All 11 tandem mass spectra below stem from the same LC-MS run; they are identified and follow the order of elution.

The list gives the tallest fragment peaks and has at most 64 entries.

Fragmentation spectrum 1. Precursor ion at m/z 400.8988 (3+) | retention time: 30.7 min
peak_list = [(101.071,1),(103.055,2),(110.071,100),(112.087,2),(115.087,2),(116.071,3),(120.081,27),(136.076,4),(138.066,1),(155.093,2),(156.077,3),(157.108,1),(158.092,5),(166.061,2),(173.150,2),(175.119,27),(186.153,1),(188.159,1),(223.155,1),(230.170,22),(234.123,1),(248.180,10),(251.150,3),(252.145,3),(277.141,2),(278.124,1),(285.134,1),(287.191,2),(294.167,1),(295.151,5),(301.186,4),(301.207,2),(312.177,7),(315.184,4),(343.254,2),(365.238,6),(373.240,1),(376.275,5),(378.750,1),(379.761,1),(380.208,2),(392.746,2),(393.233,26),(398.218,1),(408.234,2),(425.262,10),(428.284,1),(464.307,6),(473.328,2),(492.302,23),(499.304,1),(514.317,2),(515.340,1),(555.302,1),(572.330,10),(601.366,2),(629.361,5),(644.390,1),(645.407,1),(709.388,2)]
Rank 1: (+229.16)-YVHFLHR
Estimated confidence: 0.99
Also possible: none
Mods: a TMT 6/10/11-plex tag on the N-terminus
Formula: C55[13C]4H86N15[15N]O11
Theoretical neutral mass: 1199.6767 Da
Precursor neutral mass: 1199.675 Da
Assigned peaks:
ion	m/z
imm H	110.071
imm R-NH3	112.087
imm F	120.081
imm Y	136.076
y1-H2O	157.108
y1-NH3	158.092
y1	175.119
int(LH-CO)	223.155
intact tag	230.170
int(LH)	251.150
int(HF)	285.134
y2-H2O	294.167
y2-NH3	295.151
y2	312.177
b3^2	315.184
a1	365.238
b1	393.233
int(HFL)	398.218
y3-NH3	408.234
y3	425.262
a2	464.307
b2	492.302
y4-NH3	555.302
y4	572.330
a3	601.366
b3	629.361
y5	709.388

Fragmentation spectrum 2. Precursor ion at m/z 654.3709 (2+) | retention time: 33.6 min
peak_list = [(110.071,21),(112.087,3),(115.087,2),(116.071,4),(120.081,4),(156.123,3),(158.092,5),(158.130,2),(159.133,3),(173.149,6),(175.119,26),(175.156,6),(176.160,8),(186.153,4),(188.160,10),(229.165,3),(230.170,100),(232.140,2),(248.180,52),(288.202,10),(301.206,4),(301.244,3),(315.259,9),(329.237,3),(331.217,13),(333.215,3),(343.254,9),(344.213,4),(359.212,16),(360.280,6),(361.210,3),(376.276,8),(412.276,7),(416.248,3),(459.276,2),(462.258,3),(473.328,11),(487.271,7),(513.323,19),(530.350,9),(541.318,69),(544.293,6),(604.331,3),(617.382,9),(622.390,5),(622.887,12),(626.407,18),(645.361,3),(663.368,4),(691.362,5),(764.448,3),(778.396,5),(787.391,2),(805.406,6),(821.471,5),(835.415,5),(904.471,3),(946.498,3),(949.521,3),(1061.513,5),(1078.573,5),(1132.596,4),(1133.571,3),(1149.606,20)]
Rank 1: (+229.16)-EQGFSGPK(+229.16)
Estimated confidence: 0.99
Also possible: none
Mods: a TMT 6/10/11-plex tag on the N-terminus and a TMT 6/10/11-plex tag on K8
Formula: C53[13C]8H96N12[15N]2O17
Theoretical neutral mass: 1306.7287 Da
Precursor neutral mass: 1306.727 Da
Assigned peaks:
ion	m/z
imm F	120.081
intact tag	230.170
a1	331.217
b1	359.212
y1	376.276
a2	459.276
y2	473.328
b2	487.271
y3-NH3	513.323
y3	530.350
b3	544.293
y4	617.382
p-H2O^2	645.361
a4	663.368
b4	691.362
y5	764.448
b5	778.396
y6	821.471
b6	835.415
y7	949.521

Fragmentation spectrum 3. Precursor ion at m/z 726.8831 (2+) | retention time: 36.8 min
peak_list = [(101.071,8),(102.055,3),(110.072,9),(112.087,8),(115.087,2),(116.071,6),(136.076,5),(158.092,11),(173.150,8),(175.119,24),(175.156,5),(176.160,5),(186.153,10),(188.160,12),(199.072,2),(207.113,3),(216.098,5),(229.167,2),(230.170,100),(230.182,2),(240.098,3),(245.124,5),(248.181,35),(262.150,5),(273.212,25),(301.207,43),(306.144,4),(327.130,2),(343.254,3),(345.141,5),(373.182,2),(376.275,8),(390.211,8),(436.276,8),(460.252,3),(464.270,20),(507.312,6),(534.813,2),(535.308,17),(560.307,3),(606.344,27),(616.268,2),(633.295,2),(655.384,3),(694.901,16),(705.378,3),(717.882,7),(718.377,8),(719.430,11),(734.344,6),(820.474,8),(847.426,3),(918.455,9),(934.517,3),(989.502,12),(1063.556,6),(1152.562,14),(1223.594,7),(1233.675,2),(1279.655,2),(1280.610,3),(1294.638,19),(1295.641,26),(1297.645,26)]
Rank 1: (+229.16)-AYAALTNEQSR
Estimated confidence: 0.99
Also possible: none
Mods: a TMT 6/10/11-plex tag on the N-terminus
Formula: C59[13C]4H102N17[15N]O21
Theoretical neutral mass: 1451.7571 Da
Precursor neutral mass: 1451.752 Da
Assigned peaks:
ion	m/z
imm Q	101.071
imm E	102.055
imm R-NH3	112.087
imm Y	136.076
y1-NH3	158.092
y1	175.119
int(TN)	216.098
intact tag	230.170
y2-NH3	245.124
y2	262.150
a1	273.212
b1	301.207
int(YAA)	306.144
int(TNE-H2O)	327.130
int(TNE)	345.141
y3-NH3	373.182
y3	390.211
a2	436.276
b2	464.270
a3	507.312
b3	535.308
b4	606.344
y5-NH3	616.268
y5	633.295
p-H2O^2	717.882
p-NH3^2	718.377
b5	719.430
y6	734.344
b6	820.474
y7	847.426
y8	918.455
b7	934.517
y9	989.502
b8	1063.556
y10	1152.562

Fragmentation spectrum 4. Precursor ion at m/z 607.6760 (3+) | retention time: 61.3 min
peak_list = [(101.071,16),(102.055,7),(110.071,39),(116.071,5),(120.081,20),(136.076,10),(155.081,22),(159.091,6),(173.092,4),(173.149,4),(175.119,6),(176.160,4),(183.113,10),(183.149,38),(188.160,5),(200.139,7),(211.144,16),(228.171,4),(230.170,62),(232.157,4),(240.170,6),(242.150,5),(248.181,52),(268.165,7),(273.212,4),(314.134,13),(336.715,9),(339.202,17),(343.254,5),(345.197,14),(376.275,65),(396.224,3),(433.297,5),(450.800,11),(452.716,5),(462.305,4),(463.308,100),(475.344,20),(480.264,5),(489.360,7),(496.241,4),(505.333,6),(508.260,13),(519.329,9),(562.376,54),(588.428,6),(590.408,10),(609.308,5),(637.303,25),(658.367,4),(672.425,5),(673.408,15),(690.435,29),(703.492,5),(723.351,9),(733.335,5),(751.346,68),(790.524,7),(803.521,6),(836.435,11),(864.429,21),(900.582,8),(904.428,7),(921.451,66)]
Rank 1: (+229.16)-DYENLGPLQVSK(+229.16)
Estimated confidence: 0.99
Also possible: none
Mods: a TMT 6/10/11-plex tag on the N-terminus and a TMT 6/10/11-plex tag on K12
Formula: C76[13C]8H135N17[15N]2O25
Theoretical neutral mass: 1820.0086 Da
Precursor neutral mass: 1820.006 Da
Assigned peaks:
ion	m/z
imm Q	101.071
imm E	102.055
imm Y	136.076
int(GP)	155.081
int(PL-CO)	183.149
int(PL)	211.144
intact tag	230.170
y2^2	232.157
int(LQ)	242.150
int(LGP)	268.165
y4-H2O^2	336.715
int(PLQ)	339.202
b1	345.197
y1	376.275
int(GPLQ)	396.224
y2	463.308
a2	480.264
b2	508.260
y3	562.376
a3	609.308
b3	637.303
y4-H2O	672.425
y4-NH3	673.408
y4	690.435
a4	723.351
b4-H2O	733.335
b4	751.346
y5	803.521
a5	836.435
b5	864.429
b6-NH3	904.428
b6	921.451

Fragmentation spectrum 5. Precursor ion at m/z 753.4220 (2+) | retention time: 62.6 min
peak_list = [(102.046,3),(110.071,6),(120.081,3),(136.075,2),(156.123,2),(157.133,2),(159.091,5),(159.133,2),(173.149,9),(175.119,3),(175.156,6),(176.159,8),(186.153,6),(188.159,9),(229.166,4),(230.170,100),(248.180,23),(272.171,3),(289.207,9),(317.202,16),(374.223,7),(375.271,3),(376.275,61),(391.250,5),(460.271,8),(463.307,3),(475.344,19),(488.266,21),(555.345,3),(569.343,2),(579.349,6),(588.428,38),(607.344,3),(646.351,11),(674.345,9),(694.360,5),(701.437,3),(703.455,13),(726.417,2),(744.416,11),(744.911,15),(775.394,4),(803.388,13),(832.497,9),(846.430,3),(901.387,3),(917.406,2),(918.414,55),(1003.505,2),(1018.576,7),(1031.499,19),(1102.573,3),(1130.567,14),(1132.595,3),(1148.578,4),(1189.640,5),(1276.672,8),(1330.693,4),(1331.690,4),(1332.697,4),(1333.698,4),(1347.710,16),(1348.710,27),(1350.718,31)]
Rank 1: (+229.16)-SGNWEDLVK(+229.16)
Estimated confidence: 0.99
Also possible: none
Mods: a TMT 6/10/11-plex tag on the N-terminus and a TMT 6/10/11-plex tag on K9
Formula: C62[13C]8H110N14[15N]2O20
Theoretical neutral mass: 1504.8291 Da
Precursor neutral mass: 1504.829 Da
Assigned peaks:
ion	m/z
imm W	159.091
intact tag	230.170
a1	289.207
b1	317.202
b2	374.223
y1	376.275
a3	460.271
y2	475.344
b3	488.266
y3	588.428
a4	646.351
b4	674.345
y4	703.455
p-H2O^2	744.416
p-NH3^2	744.911
a5	775.394
b5	803.388
y5	832.497
b6-NH3	901.387
b6	918.414
a7	1003.505
y6	1018.576
b7	1031.499
a8	1102.573
b8	1130.567
y8	1189.640

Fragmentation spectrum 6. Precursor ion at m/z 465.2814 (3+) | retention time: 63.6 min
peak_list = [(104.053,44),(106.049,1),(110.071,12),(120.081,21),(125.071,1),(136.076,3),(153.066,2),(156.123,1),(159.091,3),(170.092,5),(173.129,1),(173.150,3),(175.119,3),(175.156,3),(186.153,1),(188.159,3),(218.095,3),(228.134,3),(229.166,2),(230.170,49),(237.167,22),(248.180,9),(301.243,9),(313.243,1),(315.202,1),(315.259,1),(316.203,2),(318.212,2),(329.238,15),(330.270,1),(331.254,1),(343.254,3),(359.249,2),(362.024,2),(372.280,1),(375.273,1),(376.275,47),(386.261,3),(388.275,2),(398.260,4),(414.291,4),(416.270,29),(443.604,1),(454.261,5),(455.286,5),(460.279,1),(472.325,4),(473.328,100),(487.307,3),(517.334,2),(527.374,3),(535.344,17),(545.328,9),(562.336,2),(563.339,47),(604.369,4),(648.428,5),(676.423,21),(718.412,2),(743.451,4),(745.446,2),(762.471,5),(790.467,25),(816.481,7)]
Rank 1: (+229.16)-VSFINMPK(+229.16)
Estimated confidence: 0.99
Also possible: none
Mods: a TMT 6/10/11-plex tag on the N-terminus and a TMT 6/10/11-plex tag on K8
Formula: C59[13C]8H110N12[15N]2O15S
Theoretical neutral mass: 1392.8205 Da
Precursor neutral mass: 1392.822 Da
Assigned peaks:
ion	m/z
imm M	104.053
imm F	120.081
int(IN)	228.134
intact tag	230.170
y2^2	237.167
a1	301.243
b1	329.238
y1-NH3	359.249
y1	376.275
a2	388.275
b2-H2O	398.260
b2	416.270
y2	473.328
a3	535.344
b3-H2O	545.328
b3	563.339
y3	604.369
a4	648.428
b4	676.423
y4	718.412
a5	762.471
b5	790.467

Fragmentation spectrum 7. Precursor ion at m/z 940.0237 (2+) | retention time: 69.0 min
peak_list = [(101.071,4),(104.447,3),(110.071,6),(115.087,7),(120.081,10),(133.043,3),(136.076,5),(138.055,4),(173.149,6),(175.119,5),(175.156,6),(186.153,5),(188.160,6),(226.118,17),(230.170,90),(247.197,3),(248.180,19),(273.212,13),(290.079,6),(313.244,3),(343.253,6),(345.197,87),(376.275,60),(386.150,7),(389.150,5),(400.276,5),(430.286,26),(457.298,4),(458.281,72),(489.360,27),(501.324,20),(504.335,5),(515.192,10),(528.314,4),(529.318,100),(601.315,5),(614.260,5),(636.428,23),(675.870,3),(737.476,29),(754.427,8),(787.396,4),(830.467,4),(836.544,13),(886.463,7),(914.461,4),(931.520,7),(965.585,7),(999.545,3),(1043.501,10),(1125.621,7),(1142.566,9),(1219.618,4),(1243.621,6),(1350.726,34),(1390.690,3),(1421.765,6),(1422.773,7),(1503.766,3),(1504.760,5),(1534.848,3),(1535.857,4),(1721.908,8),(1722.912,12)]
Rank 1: (+229.16)-DLAPQC(+57.02)EVTFLK(+229.16)
Estimated confidence: 0.99
Also possible: none
Mods: a TMT 6/10/11-plex tag on the N-terminus, carbamidomethylation on C6 and a TMT 6/10/11-plex tag on K12
Formula: C79[13C]8H141N17[15N]2O24S
Theoretical neutral mass: 1878.0327 Da
Precursor neutral mass: 1878.033 Da
Assigned peaks:
ion	m/z
imm Q	101.071
imm F	120.081
imm C(cam)	133.043
int(PQ)	226.118
intact tag	230.170
int(C(+57.02)E)	290.079
b1	345.197
y1	376.275
int(PQC(+57.02))	386.150
int(C(+57.02)EV)	389.150
a2	430.286
b2	458.281
y2	489.360
a3	501.324
int(PQC(+57.02)E)	515.192
b3	529.318
int(PQC(+57.02)EV)	614.260
y3	636.428
y9^2	675.870
y4	737.476
b5	754.427
y5	836.544
a6	886.463
b6	914.461
y6	965.585
b7	1043.501
y7	1125.621
b8	1142.566
b9	1243.621
y9	1350.726
b10	1390.690
y10	1421.765
y10+i	1422.773
b11	1503.766
b11+i	1504.760
y11	1534.848
y11+i	1535.857

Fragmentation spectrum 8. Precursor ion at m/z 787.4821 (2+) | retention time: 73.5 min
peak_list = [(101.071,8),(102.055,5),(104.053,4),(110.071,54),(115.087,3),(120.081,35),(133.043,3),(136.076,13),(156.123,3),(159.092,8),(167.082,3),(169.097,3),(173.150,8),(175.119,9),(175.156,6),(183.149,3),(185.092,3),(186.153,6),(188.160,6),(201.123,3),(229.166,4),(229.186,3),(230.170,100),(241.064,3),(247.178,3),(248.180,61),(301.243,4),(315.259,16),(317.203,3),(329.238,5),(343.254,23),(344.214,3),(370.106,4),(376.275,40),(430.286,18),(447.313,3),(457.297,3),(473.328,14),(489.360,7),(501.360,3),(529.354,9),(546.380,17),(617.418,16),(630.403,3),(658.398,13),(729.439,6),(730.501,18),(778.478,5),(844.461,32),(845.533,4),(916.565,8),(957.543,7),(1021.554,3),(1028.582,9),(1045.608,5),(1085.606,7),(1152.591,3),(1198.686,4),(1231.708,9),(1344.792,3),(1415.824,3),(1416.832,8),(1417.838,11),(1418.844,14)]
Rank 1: (+229.16)-LSVEADIAGLK(+229.16)
Estimated confidence: 0.99
Also possible: none
Mods: a TMT 6/10/11-plex tag on the N-terminus and a TMT 6/10/11-plex tag on K11
Formula: C65[13C]8H126N14[15N]2O21
Theoretical neutral mass: 1572.9493 Da
Precursor neutral mass: 1572.950 Da
Assigned peaks:
ion	m/z
imm E	102.055
intact tag	230.170
a1	315.259
b1	343.254
y1	376.275
b2	430.286
y2	489.360
a3	501.360
b3	529.354
y3	546.380
y4	617.418
a4	630.403
b4	658.398
b5	729.439
y5	730.501
p-H2O^2	778.478
b6	844.461
y6	845.533
y7	916.565
b7	957.543
b8	1028.582
y8	1045.608
b9	1085.606
b10	1198.686
y10	1231.708

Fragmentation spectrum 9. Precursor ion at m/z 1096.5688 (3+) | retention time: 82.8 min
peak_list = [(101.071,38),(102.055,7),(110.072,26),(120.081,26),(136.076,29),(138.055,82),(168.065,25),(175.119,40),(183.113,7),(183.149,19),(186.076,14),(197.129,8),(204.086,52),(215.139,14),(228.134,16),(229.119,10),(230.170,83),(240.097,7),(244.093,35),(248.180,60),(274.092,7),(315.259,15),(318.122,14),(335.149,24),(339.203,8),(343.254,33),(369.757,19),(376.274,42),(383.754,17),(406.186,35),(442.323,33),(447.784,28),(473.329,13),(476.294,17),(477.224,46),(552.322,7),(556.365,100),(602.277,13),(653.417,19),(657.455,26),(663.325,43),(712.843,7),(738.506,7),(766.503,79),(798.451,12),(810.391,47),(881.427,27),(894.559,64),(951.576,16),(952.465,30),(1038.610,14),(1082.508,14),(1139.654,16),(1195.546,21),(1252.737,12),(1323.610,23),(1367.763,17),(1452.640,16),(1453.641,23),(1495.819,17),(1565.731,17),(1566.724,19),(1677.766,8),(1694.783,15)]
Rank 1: (+229.16)-LVNPIQGSTLDQVQLEQNEAAFSVAAC(+57.02)R
Estimated confidence: 0.99
Also possible: none
Mods: a TMT 6/10/11-plex tag on the N-terminus and carbamidomethylation on C27
Formula: C138[13C]4H232N39[15N]O47S
Theoretical neutral mass: 3286.6819 Da
Precursor neutral mass: 3286.685 Da
Assigned peaks:
ion	m/z
imm Q	101.071
imm E	102.055
imm F	120.081
y1	175.119
int(TL-H2O)	197.129
int(TL)	215.139
int(QV)	228.134
int(LD)	229.119
intact tag	230.170
int(DQ)	244.093
a1	315.259
y2-NH3	318.122
y2	335.149
int(PIQ)	339.203
b1	343.254
y3	406.186
b2	442.323
y4	477.224
b3	556.365
b4	653.417
y6	663.325
a5	738.506
b5	766.503
y7	810.391
y8	881.427
b6	894.559
b7	951.576
y9	952.465
b8	1038.610
b9	1139.654
y11	1195.546
b10	1252.737
y12	1323.610
b11	1367.763
y13	1452.640
y13+i	1453.641
b12	1495.819
y14	1565.731
y14+i	1566.724

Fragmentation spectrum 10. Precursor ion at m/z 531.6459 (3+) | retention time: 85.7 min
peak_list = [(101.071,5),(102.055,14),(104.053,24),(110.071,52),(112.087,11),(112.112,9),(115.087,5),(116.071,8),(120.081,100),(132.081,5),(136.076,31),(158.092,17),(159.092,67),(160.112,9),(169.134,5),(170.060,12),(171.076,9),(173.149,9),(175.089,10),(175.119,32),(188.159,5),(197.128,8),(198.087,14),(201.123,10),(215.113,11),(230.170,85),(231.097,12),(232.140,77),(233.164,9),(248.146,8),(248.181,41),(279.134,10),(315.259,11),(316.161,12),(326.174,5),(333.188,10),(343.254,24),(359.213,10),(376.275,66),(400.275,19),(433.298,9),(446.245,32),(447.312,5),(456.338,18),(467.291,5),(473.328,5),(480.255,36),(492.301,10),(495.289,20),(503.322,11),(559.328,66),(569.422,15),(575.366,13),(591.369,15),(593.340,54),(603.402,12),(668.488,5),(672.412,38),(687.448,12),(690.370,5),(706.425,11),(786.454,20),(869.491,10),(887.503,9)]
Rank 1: (+229.16)-ESIINTLLFTGR
Estimated confidence: 0.99
Also possible: none
Mods: a TMT 6/10/11-plex tag on the N-terminus
Formula: C69[13C]4H122N17[15N]O21
Theoretical neutral mass: 1591.9136 Da
Precursor neutral mass: 1591.916 Da
Assigned peaks:
ion	m/z
imm E	102.055
imm R-NH3	112.087
imm F	120.081
y1-NH3	158.092
y1	175.119
int(SI)	201.123
y2-NH3	215.113
intact tag	230.170
y2	232.140
y3-NH3	316.161
y3	333.188
b1	359.213
b2	446.245
y4	480.255
b3	559.328
y5	593.340
b4	672.412
y6	706.425
b5	786.454
b6-H2O	869.491
b6	887.503

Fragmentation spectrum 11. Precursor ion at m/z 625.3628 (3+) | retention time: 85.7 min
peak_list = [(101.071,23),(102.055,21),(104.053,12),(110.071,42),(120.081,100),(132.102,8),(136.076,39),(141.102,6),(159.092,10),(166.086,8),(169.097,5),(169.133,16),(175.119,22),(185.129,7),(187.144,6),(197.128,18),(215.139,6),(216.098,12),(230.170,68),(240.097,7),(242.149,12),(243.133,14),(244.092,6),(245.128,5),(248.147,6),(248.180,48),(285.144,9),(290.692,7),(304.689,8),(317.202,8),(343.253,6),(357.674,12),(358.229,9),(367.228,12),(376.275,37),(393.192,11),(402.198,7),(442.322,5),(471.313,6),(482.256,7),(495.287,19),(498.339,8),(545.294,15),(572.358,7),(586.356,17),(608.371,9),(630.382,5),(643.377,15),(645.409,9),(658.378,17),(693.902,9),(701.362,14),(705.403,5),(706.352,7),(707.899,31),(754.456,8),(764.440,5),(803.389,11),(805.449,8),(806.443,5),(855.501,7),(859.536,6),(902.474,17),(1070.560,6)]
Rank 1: (+229.16)-HDYSAVLTIFPILR
Estimated confidence: 0.99
Also possible: none
Mods: a TMT 6/10/11-plex tag on the N-terminus
Formula: C86[13C]4H141N20[15N]O22
Theoretical neutral mass: 1873.0665 Da
Precursor neutral mass: 1873.067 Da
Assigned peaks:
ion	m/z
imm H	110.071
imm F	120.081
imm Y	136.076
y1	175.119
intact tag	230.170
b4-H2O^2	357.674
b1	367.228
b5-H2O^2	393.192
b5^2	402.198
b2	482.256
y4	498.339
y5	645.409
b5	803.389
y7	859.536

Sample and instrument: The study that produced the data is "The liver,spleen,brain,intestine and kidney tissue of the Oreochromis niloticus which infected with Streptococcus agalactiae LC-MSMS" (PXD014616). Derived from Oreochromis niloticus niloticus. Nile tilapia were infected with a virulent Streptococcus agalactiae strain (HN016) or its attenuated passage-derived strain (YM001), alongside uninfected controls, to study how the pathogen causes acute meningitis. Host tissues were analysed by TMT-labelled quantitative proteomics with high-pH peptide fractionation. Sample conditions: fraction: 10. Enzymatic digestion was performed using trypsin. Fragmentation by HCD; spectra measured on Q Exactive.